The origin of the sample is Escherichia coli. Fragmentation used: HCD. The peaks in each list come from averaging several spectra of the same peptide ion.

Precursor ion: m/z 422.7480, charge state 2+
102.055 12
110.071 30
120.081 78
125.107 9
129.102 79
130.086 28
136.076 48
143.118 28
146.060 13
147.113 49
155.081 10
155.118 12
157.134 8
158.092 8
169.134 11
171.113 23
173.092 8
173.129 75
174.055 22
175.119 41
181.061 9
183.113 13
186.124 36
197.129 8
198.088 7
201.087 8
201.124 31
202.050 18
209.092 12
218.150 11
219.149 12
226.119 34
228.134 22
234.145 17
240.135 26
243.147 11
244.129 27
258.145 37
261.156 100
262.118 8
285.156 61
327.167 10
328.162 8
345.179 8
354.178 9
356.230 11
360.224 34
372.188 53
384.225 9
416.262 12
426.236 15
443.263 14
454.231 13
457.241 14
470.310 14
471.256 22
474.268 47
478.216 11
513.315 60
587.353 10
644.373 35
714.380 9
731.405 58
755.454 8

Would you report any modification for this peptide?
None.

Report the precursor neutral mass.
Taking the proton mass 1.00728 off the m/z and then multiplying by 2 gives 843.481 Da.

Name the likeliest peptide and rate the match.
LSGINVNK
Match probability: 0.99
Also possible: nothing close

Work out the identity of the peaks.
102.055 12 unknown
110.071 30 unknown
120.081 78 unknown
125.107 9 unknown
129.102 79 y1-H2O
130.086 28 y1-NH3
136.076 48 unknown
143.118 28 unknown
146.060 13 unknown
147.113 49 y1
155.081 10 unknown
155.118 12 unknown
157.134 8 unknown
158.092 8 unknown
169.134 11 unknown
171.113 23 unknown
173.092 8 unknown
173.129 75 a2
174.055 22 unknown
175.119 41 unknown
181.061 9 unknown
183.113 13 b2-H2O
186.124 36 unknown
197.129 8 unknown
198.088 7 unknown
201.087 8 unknown
201.124 31 b2
202.050 18 unknown
209.092 12 unknown
218.150 11 unknown
219.149 12 unknown
226.119 34 unknown
228.134 22 unknown
234.145 17 unknown
240.135 26 b3-H2O
243.147 11 y2-H2O
244.129 27 y2-NH3
258.145 37 b3
261.156 100 y2
262.118 8 unknown
285.156 61 internal-GIN
327.167 10 unknown
328.162 8 internal-NVN
345.179 8 unknown
354.178 9 unknown
356.230 11 unknown
360.224 34 y3
372.188 53 internal-SGIN
384.225 9 internal-GINV
416.262 12 unknown
426.236 15 unknown
443.263 14 unknown
454.231 13 unknown
457.241 14 y4-NH3
470.310 14 unknown
471.256 22 unknown
474.268 47 y4
478.216 11 unknown
513.315 60 unknown
587.353 10 y5
644.373 35 y6
714.380 9 y7-NH3
731.405 58 y7
755.454 8 unknown

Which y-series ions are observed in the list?
y1, y2, y3, y4, y5, y6 and y7.

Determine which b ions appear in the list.
b2 and b3.